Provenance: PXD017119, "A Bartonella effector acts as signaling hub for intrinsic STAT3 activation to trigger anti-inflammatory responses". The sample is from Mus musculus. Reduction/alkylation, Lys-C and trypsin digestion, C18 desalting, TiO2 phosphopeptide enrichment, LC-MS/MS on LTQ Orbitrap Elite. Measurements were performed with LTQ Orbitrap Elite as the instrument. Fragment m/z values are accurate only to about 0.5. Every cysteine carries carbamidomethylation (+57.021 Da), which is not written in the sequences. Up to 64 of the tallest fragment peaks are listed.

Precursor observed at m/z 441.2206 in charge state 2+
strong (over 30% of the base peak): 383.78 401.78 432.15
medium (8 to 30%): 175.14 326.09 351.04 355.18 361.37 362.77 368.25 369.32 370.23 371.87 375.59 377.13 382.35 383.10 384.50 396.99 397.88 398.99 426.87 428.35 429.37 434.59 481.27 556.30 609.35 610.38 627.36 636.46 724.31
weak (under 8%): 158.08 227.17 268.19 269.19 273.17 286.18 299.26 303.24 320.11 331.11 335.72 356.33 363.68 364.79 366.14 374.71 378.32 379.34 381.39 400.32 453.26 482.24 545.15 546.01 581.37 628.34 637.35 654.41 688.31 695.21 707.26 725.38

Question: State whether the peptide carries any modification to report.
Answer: Yes, the peptide is modified: phosphorylation on S4.

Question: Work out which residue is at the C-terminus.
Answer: Residue: arginine (R).

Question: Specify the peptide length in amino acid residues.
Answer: The peptide has 7 residues.

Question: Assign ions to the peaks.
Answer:
precursor-H2O++: 432.15
b6-H3PO4: 609.35
y1: 175.14
b5-H3PO4: 481.27
y6-H3PO4: 627.36
b4-H3PO4: 368.25
b6-H3PO4 M+1: 610.38
y5-H3PO4: 556.30
y6-H3PO4 M+1: 628.34
b5-H3PO4 M+1: 482.24
y1-NH3: 158.08
y2: 303.24
b3: 299.26
y5: 654.41
y2-NH3: 286.18

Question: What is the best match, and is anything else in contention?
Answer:
1. RAAS[Phospho]IQR 95%

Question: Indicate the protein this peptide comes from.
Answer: Bridging integrator 2 (Bin2, D3Z6Q9), residues 400 to 406.